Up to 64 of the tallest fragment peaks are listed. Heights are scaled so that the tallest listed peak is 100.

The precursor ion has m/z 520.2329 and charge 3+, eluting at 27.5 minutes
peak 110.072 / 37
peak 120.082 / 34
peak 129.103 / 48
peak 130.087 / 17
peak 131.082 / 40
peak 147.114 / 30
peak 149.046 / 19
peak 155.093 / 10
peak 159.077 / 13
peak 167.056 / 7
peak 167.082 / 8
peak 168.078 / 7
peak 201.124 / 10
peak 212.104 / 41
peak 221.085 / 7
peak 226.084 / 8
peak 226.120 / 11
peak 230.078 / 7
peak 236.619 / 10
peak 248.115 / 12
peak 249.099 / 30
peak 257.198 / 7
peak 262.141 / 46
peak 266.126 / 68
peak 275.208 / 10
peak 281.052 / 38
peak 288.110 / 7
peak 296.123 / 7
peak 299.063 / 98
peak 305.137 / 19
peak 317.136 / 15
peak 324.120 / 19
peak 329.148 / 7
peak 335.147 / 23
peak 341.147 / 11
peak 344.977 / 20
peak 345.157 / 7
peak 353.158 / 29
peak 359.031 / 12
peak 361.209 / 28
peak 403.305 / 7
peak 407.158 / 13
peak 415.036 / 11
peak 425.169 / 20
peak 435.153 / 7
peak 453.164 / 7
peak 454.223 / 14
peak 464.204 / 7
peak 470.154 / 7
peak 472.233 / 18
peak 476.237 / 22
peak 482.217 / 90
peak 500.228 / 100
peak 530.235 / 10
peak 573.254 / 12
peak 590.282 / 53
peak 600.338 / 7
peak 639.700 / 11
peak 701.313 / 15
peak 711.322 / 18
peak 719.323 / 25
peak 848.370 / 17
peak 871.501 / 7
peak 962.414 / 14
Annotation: y1 +K at 147.114; y2 +D at 262.141; y3 +V at 361.209; y4 +D at 476.237; y5 +N at 590.282; y6 +E at 719.323; y7 +E at 848.370; y8 +N at 962.414; y9 2+ +P at 530.235; b2 +HQ at 266.126; b3 +S at 353.158; b4 +F at 500.228; b6 +PN at 711.322; y1-H2O at 129.103; y1-NH3 at 130.087; y5-NH3 at 573.254; y6-H2O at 701.313; b2-H2O at 248.115; b2-NH3 at 249.099; b3-H2O at 335.147; b3-H2O 2+ at 168.078; b4-H2O at 482.217; a4 at 472.233; internal PN at 212.104; internal ND at 230.078; internal NDV at 329.148; internal PNE at 341.147; immonium H at 110.072; immonium F at 120.082
Peptide matches:
1. HQSFPNEENDVDK (almost certain)
Formula: C65H95N19O26
Monoisotopic mass: 1557.6696 Da
Mass error: +4.7 ppm
Explained intensity: 63%
Observed mass: 1557.677 Da
Order not shown by the fragments: H1-Q2

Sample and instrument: This one is from Homo sapiens. Note that fragmentation was by HCD.